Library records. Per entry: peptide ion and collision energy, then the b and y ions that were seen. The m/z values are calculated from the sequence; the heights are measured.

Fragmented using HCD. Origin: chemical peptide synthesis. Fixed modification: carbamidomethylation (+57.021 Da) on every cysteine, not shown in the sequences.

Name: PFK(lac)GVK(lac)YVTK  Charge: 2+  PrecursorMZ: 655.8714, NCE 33
147.113	56	y1
245.128	33	b2
248.160	52	y2
347.229	25	y3
445.245	39	b3
502.266	11	b4
510.292	32	y4
533.811	11	y8^2
601.334	26	b5
710.408	26	y5
801.451	29	b6
866.498	100	y7
964.514	15	b7
1066.614	74	y8
1213.683	33	y9

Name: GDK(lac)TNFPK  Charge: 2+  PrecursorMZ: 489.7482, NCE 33
147.113	29	y1
173.056	15	b2
244.166	100	y2
373.172	20	b3
391.234	23	y3
403.724	18	y6^2
461.237	3	y7^2
474.219	2	b4
505.277	20	y4
588.262	2	b5
606.325	69	y5
806.441	31	y6

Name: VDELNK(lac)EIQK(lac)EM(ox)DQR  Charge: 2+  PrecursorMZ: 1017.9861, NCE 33
175.119	74	y1
215.103	79	b2
303.178	100	y2
344.145	71	b3
694.282	74	y5
894.399	55	y6
1022.457	95	y7
1135.541	71	y8
1264.584	57	y9

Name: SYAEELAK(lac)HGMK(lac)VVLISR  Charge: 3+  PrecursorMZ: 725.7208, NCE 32
175.119	30	y1
251.103	100	b2
262.151	18	y2
322.140	24	b3
375.235	14	y3
451.182	12	b4
488.319	38	y4
579.775	8	b10^2
587.388	47	y5
606.350	27	y10^2
686.456	31	y6
693.309	13	b6
706.408	4	y11^2
741.927	54	y12^2
764.346	10	b7
794.887	6	b13^2
798.469	31	y13^2
862.990	16	y14^2
886.572	11	y7
927.511	100	y15^2
963.030	85	y16^2
1017.612	3	y8
1074.634	30	y9
1158.543	2	b10
1211.693	14	y10
1411.809	5	y11
1724.973	3	y14

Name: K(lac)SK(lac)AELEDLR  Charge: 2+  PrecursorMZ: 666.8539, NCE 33
175.119	39	y1
288.155	23	b2
288.203	100	y2
403.230	14	y3
488.271	31	b3
523.280	3	y8^2
532.273	13	y4
559.309	10	b4
645.357	31	y5
688.351	4	b5
774.399	47	y6
845.436	97	y7
1045.552	65	y8
1132.584	70	y9

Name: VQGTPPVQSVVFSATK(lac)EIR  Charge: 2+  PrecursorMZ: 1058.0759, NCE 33
175.119	14	y1
228.134	9	b2
285.156	5	b3
288.203	4	y2
386.203	7	b4
483.256	19	b5
580.309	52	b6
679.377	100	b7
1122.615	5	y9

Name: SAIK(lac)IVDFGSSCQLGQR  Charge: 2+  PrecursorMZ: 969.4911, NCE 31
159.076	16	b2
175.119	100	y1
272.160	27	b3
303.178	20	y2
360.199	34	y3
472.277	94	b4
473.283	59	y4
496.733	1	y9^2
585.361	36	b5
601.342	11	y5
627.780	1	y11^2
684.429	7	b6
789.895	21	b14^2
833.914	9	y14^2
890.457	4	y15^2
946.524	3	b8
992.458	33	y9
1003.546	2	b9
1254.553	4	y11
1353.622	3	y12
1850.943	2	y16

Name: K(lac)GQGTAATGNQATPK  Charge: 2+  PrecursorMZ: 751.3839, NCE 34
147.113	22	y1
244.166	100	y2
258.145	51	b2
345.213	33	y3
386.203	63	b3
416.250	8	y4
443.225	7	b4
544.309	11	y5
615.310	8	b6
658.352	14	y6
715.373	39	y7
816.421	56	y8
887.458	76	y9
958.495	75	y10
1059.543	37	y11
1116.564	73	y12
1244.623	12	y13
1301.644	35	y14

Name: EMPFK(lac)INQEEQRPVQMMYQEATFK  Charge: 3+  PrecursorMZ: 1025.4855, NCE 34
147.113	52	y1
261.090	26	b2
294.181	68	y2
395.229	43	y3
466.266	53	y4
595.309	25	y5
723.367	11	y6
814.900	13	y13^2
878.929	33	y14^2
886.430	17	y7
943.450	16	y15^2
1017.471	10	y8
1060.513	10	b8
1072.001	12	y17^2
1129.022	77	y18^2
1148.511	13	y9
1185.564	100	y19^2
1240.574	24	b19^2
1276.570	11	y10
1285.623	33	y20^2
1359.157	21	y21^2
1407.683	20	y22^2

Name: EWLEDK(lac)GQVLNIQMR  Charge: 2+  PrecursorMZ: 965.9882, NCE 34
175.119	24	y1
306.159	17	y2
316.129	43	b2
429.213	8	b3
434.218	37	y3
547.302	19	y4
579.277	2	b9^2
661.345	45	y5
774.429	57	y6
873.399	4	b6
873.497	38	y7
930.420	3	b7
1001.556	22	y8
1058.578	100	y9
1157.547	1	b9
1258.694	37	y10
1373.721	43	y11
1502.763	41	y12
1615.847	15	y13

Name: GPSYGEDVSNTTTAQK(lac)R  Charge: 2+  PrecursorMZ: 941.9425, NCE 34
155.081	23	b2
175.119	31	y1
242.114	26	b3
375.235	10	y2
503.294	13	y3
574.331	10	y4
675.378	16	y5
706.268	6	b7
776.426	23	y6
805.336	3	b8
877.474	23	y7
991.517	32	y8
1078.549	100	y9
1177.617	46	y10
1292.644	41	y11
1421.687	12	y12
1478.708	61	y13
1641.771	9	y14
1728.803	14	y15

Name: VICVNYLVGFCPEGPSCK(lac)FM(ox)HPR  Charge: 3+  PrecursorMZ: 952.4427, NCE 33
175.119	25	y1
213.160	46	b2
272.172	100	y2
409.231	34	y3
556.266	12	y4
703.334	14	y5
903.451	10	y6
1304.587	47	y10

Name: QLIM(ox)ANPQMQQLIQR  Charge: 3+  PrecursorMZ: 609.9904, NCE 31
175.119	69	y1
242.150	29	b2
265.176	5	y4^2
303.178	39	y2
355.234	12	b3
416.262	36	y3
529.346	39	y4
571.311	72	y9^2
573.307	10	b5
657.404	57	y5
687.349	36	b6
737.369	12	y12^2
785.463	100	y6
912.461	16	b8
916.503	97	y7
1044.562	28	y8
1141.615	8	y9
1171.560	9	b10

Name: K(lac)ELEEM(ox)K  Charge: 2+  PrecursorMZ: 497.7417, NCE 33
147.113	100	y1
294.148	55	y2
330.166	17	b2
423.191	25	y3
552.233	76	y4
665.317	17	y5